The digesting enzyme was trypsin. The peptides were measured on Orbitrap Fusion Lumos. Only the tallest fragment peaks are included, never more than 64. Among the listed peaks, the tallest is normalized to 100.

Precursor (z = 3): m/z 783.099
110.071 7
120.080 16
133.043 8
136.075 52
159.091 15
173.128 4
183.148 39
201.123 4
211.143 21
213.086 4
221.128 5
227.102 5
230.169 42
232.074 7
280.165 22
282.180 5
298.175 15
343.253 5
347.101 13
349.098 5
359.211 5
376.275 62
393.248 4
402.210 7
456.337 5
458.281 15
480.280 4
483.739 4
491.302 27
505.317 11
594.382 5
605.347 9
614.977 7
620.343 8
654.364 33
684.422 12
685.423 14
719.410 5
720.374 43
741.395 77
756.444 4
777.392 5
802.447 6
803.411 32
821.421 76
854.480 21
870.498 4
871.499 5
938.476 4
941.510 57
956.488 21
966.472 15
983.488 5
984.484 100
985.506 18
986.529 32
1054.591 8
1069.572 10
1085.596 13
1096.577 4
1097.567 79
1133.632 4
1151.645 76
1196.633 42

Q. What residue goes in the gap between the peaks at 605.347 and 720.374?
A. Delta = 115.027; match: aspartate (D) (residue mass 115.027).

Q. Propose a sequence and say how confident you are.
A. (+229.16)-EVFDTYLVPISISYDK(+229.16), 0.99

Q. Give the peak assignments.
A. immonium F at 120.08, immonium Y at 136.08, internal IS-CO at 173.13, internal PI-CO at 183.15, internal IS at 201.12, internal PI at 211.14, intact tag at 230.17, internal PIS-H2O at 280.17, internal PIS at 298.18, b1 at 359.21, y1 at 376.28, b2 at 458.28, y2 at 491.30, b3 at 605.35, y3 at 654.36, b4 at 720.37, y4 at 741.40, b5-H2O at 803.41, b5 at 821.42, y5 at 854.48, y6 at 941.51, a6 at 956.49, b6-H2O at 966.47, b6 at 984.48, y15-NH3^2+ at 986.53, y7 at 1054.59, a7 at 1069.57, b7 at 1097.57, y8-H2O at 1133.63, y8 at 1151.65, b8 at 1196.63

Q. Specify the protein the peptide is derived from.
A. Dihydroxyacetone phosphate acyltransferase (GNPAT, A0ABI7XL19), residues 271 to 286.

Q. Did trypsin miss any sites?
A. Missed sites: 0.